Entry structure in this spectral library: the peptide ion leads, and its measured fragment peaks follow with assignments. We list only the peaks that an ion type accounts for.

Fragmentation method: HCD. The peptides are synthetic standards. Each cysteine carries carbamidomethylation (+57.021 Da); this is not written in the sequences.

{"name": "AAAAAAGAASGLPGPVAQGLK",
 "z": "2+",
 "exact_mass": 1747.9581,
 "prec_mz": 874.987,
 "data": [[143.081, 4, "b2+"], [200.103, 2, "int. AQ"], [214.119, 15, "b3+"], [257.161, 6, "a4+"], [271.140, 5, "int. AAAG"], [285.156, 24, "b4+"], [317.218, 5, "y3+"], [328.198, 8, "a5+"], [351.203, 5, "int. PGPV"], [356.193, 25, "b5+"], [399.236, 4, "a6+"], [422.239, 5, "int. PGPVA"], [427.225, 7, "b6+"], [428.247, 3, "y4-NH3+"], [445.277, 6, "y4+"], [453.247, 3, "int. PVAQG"], [456.257, 4, "a7+"], [466.241, 4, "b7-H2O+"], [484.252, 21, "b7+"], [516.314, 12, "y5+"], [527.294, 2, "a8+"], [537.278, 4, "b8-H2O+"], [550.298, 7, "int. PGPVAQ"], [555.289, 18, "b8+"], [608.316, 3, "b9-H2O+"], [626.326, 7, "b9+"], [712.436, 8, "y7+"], [752.368, 4, "b11-H2O+"], [769.457, 5, "y8+"], [849.489, 3, "y9-NH3+"], [865.453, 2, "b12-H2O+"], [866.510, 100, "y9+"], [979.595, 7, "y10+"], [1036.616, 16, "y11+"], [1123.647, 21, "y12+"], [1194.685, 18, "y13+"], [1265.720, 6, "y14+"], [1322.744, 18, "y15+"], [1393.781, 9, "y16+"], [1464.816, 3, "y17+"]]}
Probability: 99%

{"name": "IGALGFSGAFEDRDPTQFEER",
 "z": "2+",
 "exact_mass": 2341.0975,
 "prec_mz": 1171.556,
 "data": [[112.086, 2, "R-NH3 immonium"], [171.111, 2, "b2+"], [175.119, 18, "y1+"], [242.149, 9, "b3+"], [272.134, 2, "int. DR"], [299.170, 3, "int. GALG"], [304.161, 19, "y2+"], [433.209, 1, "y3+"], [563.246, 2, "y4-NH3+"], [580.272, 4, "y4+"], [646.797, 4, "y10++"], [708.328, 2, "y5+"], [756.404, 2, "b9-H2O+"], [774.411, 2, "b9+"], [848.884, 3, "y14++"], [888.418, 3, "y7-H2O+"], [889.415, 4, "y7-NH3+"], [906.431, 100, "y7+"], [1003.447, 4, "y8-H2O+"], [1021.459, 6, "y8+"], [1086.514, 2, "y19++"], [1160.536, 3, "y9-NH3+"], [1162.560, 14, "p-H2O++"], [1163.050, 28, "p-NH3++"], [1165.549, 7, "b12+"], [1177.563, 12, "y9+"], [1275.562, 3, "y10-NH3+"], [1292.582, 2, "y10+"], [1321.672, 2, "b13+"], [1404.608, 1, "y11-NH3+"], [1418.657, 1, "b14-H2O+"], [1419.668, 2, "b14-NH3+"], [1436.682, 58, "b14+"], [1551.666, 2, "y12-NH3+"], [1679.707, 2, "y14-NH3+"], [1766.765, 3, "y15-NH3+"], [1970.880, 1, "y17-NH3+"]]}
Probability: 99%